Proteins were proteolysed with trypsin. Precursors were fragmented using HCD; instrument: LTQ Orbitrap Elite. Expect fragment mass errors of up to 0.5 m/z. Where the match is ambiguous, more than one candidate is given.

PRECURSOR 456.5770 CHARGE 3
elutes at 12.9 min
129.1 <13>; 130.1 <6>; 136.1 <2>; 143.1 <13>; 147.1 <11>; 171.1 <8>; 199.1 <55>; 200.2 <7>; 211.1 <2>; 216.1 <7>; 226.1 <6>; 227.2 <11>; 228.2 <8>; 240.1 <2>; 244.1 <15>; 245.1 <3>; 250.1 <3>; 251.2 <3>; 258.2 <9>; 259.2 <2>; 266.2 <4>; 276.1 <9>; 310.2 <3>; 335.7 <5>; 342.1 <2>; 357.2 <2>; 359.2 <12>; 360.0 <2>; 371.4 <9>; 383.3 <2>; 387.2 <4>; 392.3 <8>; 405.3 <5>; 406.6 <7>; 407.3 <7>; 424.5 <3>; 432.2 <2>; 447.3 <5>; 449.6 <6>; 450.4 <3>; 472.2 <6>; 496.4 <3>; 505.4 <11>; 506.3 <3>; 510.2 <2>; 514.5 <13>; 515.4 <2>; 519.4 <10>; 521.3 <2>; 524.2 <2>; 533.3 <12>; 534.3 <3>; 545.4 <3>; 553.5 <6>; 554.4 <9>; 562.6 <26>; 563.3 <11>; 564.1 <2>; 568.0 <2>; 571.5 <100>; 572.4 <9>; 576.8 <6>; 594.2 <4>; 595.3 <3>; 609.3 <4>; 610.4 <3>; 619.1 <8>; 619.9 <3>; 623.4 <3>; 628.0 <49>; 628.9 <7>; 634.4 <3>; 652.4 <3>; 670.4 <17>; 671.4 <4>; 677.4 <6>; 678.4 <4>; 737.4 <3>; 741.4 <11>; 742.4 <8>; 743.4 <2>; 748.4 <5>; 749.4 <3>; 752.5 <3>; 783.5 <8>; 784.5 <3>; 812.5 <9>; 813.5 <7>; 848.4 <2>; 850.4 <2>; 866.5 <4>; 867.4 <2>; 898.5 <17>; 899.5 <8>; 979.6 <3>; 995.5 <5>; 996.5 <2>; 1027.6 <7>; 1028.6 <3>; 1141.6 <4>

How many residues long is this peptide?
11 residues in total.

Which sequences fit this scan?
IINEDIHKEEK, almost certain, 99%

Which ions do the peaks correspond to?
147.1 is y1, 276.1 is y2, 405.3 is y3, 533.3 is y4, 670.4 is y5, 335.7 is y5^2+, 783.5 is y6, 392.3 is y6^2+, 898.5 is y7, 1027.6 is y8, 514.5 is y8^2+, 1141.6 is y9, 571.5 is y9^2+, 628.0 is y10^2+, 227.2 is b2, 171.1 is b3^2+, 129.1 is y1-18, 258.2 is y2-18, 387.2 is y3-18, 505.4 is y8-18^2+, 199.1 is a2, 534.3 is y4 13C, 671.4 is y5 13C, 784.5 is y6 13C, 899.5 is y7 13C, 1028.6 is y8 13C

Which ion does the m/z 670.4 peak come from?
The ion y5 accounts for m/z 670.4: the last 5 residues (HKEEK), charge 1+.

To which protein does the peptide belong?
Translation initiation factor IF-2 (infB, B8I6E7, Ruminiclostridium cellulolyticum), residues 188 to 198.

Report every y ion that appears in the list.
y1, y2, y3, y4, y5, y6, y7, y8, y9 and y10.

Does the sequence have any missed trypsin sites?
1, C-terminal to K8.